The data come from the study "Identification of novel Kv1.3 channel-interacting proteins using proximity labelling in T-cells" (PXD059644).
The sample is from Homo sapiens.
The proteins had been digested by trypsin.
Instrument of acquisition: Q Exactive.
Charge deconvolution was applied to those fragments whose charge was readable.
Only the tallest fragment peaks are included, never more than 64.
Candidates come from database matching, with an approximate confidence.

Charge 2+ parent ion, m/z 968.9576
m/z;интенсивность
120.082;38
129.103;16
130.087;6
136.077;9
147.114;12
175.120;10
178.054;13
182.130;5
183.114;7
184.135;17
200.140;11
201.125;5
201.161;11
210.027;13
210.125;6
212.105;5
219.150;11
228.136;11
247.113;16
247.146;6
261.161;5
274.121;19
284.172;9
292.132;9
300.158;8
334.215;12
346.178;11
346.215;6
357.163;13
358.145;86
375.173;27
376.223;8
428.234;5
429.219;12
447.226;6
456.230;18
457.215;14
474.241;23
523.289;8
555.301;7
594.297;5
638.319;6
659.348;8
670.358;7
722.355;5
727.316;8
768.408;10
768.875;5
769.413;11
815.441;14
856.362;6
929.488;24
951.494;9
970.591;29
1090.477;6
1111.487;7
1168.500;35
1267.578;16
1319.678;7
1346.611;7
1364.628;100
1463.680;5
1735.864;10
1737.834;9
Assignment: QVM[+15.9949]VVPVGPTC[+57.0215]DEYAQK
Certainty: very strong, 99%
Chemical formula: C83H133N21O28S2
Calculated monoisotopic mass: 1935.9070 Da
Error: -3.3 ppm
Share of listed intensity explained: 53%
Source protein: Threonine--tRNA ligase 1, cytoplasmic (TARS1, P26639)
Location: 620-636
Taxon: Homo sapiens
Fragment matches:
m/z 129.103: y1-H2O
m/z 130.087: y1-NH3
m/z 136.077: Y immonium
m/z 147.114: y1
m/z 200.140: a2
m/z 210.125: b2-H2O
m/z 228.136: b2
m/z 247.113: internal VM[+15.9949]
m/z 346.215: y3
m/z 357.163: b3-H2O
m/z 358.145: b3-NH3
m/z 375.173: b3
m/z 456.230: b4-H2O
m/z 457.215: b4-NH3
m/z 474.241: b4
m/z 555.301: b5-H2O
m/z 638.319: y5
m/z 670.358: b6
m/z 1111.487: y9
m/z 1168.500: y10
m/z 1267.578: y11
m/z 1346.611: y12-H2O
m/z 1364.628: y12
m/z 1463.680: y13